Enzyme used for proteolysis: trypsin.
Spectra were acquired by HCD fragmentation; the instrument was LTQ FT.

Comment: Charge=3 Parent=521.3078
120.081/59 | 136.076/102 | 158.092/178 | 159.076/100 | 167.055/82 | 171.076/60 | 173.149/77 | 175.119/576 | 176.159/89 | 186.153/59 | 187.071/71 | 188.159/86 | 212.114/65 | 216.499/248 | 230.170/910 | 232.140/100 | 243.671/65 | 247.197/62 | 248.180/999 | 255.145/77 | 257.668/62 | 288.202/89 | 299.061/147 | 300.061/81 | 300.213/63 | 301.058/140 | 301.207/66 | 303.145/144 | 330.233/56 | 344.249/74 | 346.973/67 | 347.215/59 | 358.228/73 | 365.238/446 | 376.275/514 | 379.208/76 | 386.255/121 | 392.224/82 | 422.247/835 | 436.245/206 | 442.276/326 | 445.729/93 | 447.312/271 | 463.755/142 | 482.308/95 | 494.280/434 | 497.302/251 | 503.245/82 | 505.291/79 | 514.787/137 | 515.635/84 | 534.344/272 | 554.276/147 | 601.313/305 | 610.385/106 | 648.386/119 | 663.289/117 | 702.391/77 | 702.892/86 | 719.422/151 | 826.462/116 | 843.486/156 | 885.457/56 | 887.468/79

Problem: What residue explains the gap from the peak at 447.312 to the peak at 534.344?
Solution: Subtraction gives 87.032, which matches the residue mass of serine (S) (87.032).

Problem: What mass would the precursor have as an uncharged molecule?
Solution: 1560.902 Da, calculated as (m/z − 1.00728) × 3.

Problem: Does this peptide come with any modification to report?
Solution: Yes, the following: a TMT 6/10/11-plex tag on the N-terminus and a TMT 6/10/11-plex tag on K10.

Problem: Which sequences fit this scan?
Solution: (+229.16)-RQLTDANSAK(+229.16)
Probability correct: 0.99
Could also be: none in contention

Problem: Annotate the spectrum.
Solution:
376.275	y1
447.312	y2
534.344	y3
648.386	y4
719.422	y5
257.668	b2²⁺
843.486	b5
422.247	b5²⁺
514.787	b7²⁺
702.391	y5-NH3
497.302	b2-NH3
610.385	b3-NH3
826.462	b5-NH3
515.635	precursor-NH3³⁺
230.170	cleaved tag

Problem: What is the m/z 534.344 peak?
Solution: That peak, m/z 534.344, is y3: the last 3 residues (SAK), charge 1+.

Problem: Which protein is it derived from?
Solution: Paramyosin (A0A286QYA2), residues 190 to 199.

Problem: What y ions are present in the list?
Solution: y1, y2, y3, y4 and y5.

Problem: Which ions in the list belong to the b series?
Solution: b2, b5 and b7.